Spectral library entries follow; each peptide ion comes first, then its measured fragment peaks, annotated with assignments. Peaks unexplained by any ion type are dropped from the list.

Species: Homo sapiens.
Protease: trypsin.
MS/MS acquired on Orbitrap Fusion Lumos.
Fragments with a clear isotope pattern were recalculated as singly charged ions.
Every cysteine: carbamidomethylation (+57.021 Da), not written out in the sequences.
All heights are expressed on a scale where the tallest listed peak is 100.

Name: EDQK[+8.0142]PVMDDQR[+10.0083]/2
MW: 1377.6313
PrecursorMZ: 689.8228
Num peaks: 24
185.1274 1 y1
227.0664 3 b2-H2O
244.0931 2 DQ internal
245.0770 1 b2
265.1753 2 QK[+8.0142] internal
313.1863 21 y2
355.1253 4 b3-H2O
373.1359 6 b3
428.2135 3 y3
491.2347 2 b4-H2O
509.2455 1 b4
543.2405 2 y4
558.2241 1 PVMDD internal
625.3038 2 y10++
674.2814 5 y5
773.3497 3 y6
852.3839 2 y7-H2O
870.4020 100 y7
951.4346 1 b8
1006.5117 11 y8
1048.4493 3 b9-H2O
1066.4611 8 b9
1116.5507 9 y9-H2O
1134.5715 7 y9
P(correct): 0.99

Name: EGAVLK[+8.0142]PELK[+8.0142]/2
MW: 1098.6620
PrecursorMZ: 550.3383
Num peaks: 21
137.1166 8 y1-H2O
155.1272 13 y1
187.0715 3 b2
250.2007 2 y2-H2O
258.1088 9 b3
268.2115 11 y2
329.1822 3 a4
339.1666 6 b4-H2O
357.1773 4 b4
470.2622 2 b5
476.2960 3 y4-H2O
494.3070 14 y4
630.4160 12 y5
743.4999 23 y6
814.4559 6 b8-H2O
832.4656 10 b8
842.5687 12 y7
913.6071 5 y8
945.5486 5 b9
970.6285 8 y9
1099.6705 100 precursor
P(correct): 0.99